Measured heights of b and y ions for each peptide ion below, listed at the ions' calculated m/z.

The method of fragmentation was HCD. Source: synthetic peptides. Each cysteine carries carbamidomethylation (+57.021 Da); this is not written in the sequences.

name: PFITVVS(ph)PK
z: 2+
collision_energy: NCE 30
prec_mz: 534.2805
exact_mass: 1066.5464
mz: [245.128, 823.432, 710.348, 970.501, 147.113, 244.166, 358.213, 411.164, 609.301]
rel: [1.00, 0.66, 0.60, 0.41, 0.33, 0.26, 0.19, 0.11, 0.11]
annotation: ["b(2)", "y(7)", "y(6)", "y(8)", "y(1)", "y(2)", "b(3)", "y(3)", "y(5)"]

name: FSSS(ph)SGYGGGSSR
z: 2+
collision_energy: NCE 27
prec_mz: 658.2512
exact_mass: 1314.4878
mz: [520.247, 740.332, 235.108, 827.364, 683.311, 463.226, 1081.395, 994.363, 1168.427, 406.204, 175.119, 584.717, 262.151, 541.201, 342.159, 349.183]
rel: [1.00, 0.67, 0.46, 0.38, 0.37, 0.28, 0.21, 0.19, 0.13, 0.11, 0.08, 0.08, 0.07, 0.06, 0.04, 0.04]
annotation: ["y(6)", "y(8)", "b(2)", "y(9)", "y(7)", "y(5)", "y(11)", "y(10)", "y(12)", "y(4)", "y(1)", "y(12)++", "y(2)", "y(11)++", "y(7)++", "y(3)"]

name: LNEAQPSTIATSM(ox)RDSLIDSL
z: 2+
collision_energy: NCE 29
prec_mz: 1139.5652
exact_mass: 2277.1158
mz: [556.273, 428.214, 357.177, 228.134, 1722.858, 1324.641, 1253.604, 861.933, 954.489, 1437.725, 1538.773, 841.405, 1025.526, 653.325, 925.962, 740.357, 1625.805]
rel: [1.00, 0.85, 0.82, 0.61, 0.57, 0.35, 0.22, 0.21, 0.12, 0.10, 0.07, 0.06, 0.06, 0.05, 0.05, 0.04, 0.04]
annotation: ["b(5)", "b(4)", "b(3)", "b(2)", "y(16)", "y(12)", "y(11)", "y(16)++", "b(9)", "y(13)", "y(14)", "b(8)", "b(10)", "b(6)", "y(17)++", "b(7)", "y(15)"]

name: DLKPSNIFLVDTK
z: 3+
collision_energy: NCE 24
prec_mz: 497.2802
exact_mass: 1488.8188
mz: [575.340, 655.341, 722.408, 768.425, 462.256, 248.160, 361.708, 363.187, 631.361, 915.493, 229.118, 384.716, 288.174, 328.174, 458.250, 147.113, 357.213, 541.298, 835.492, 418.250, 567.314, 1028.578]
rel: [1.00, 0.99, 0.93, 0.56, 0.49, 0.33, 0.16, 0.16, 0.15, 0.09, 0.06, 0.06, 0.05, 0.04, 0.04, 0.03, 0.03, 0.03, 0.03, 0.02, 0.01, 0.01]
annotation: ["y(5)", "b(6)", "y(6)", "b(7)", "y(4)", "y(2)", "y(6)++", "y(3)", "y(11)++", "b(8)", "b(2)", "b(7)++", "y(5)++", "b(6)++", "b(8)++", "y(1)", "b(3)", "b(5)", "y(7)", "y(7)++", "y(10)++", "b(9)"]

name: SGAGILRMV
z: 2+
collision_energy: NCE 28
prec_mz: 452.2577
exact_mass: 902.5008
mz: [688.417, 518.312, 145.061, 759.455, 631.396, 273.119, 405.228, 216.098, 816.476, 386.203, 655.389, 316.202, 249.127, 380.231, 786.429, 118.086, 328.198, 393.718]
rel: [1.00, 0.92, 0.41, 0.27, 0.23, 0.21, 0.17, 0.16, 0.10, 0.06, 0.06, 0.04, 0.03, 0.03, 0.03, 0.02, 0.02, 0.01]
annotation: ["y(6)", "y(4)", "b(2)", "y(7)", "y(5)", "b(4)", "y(3)", "b(3)", "y(8)", "b(5)", "b(7)", "y(5)++", "y(2)", "y(7)++", "b(8)", "y(1)", "b(7)++", "b(8)++"]

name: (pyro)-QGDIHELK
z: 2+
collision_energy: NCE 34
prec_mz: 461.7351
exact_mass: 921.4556
mz: [663.273, 534.231, 147.113, 526.298, 260.197, 389.239, 320.195, 263.653, 776.357, 284.088, 169.061, 377.708, 639.382, 406.219]
rel: [1.00, 0.91, 0.76, 0.74, 0.47, 0.28, 0.26, 0.21, 0.20, 0.11, 0.09, 0.09, 0.06, 0.04]
annotation: ["b(6)", "b(5)", "y(1)", "y(4)", "y(2)", "y(3)", "y(5)++", "y(4)++", "b(7)", "b(3)", "b(2)", "y(6)++", "y(5)", "y(7)++"]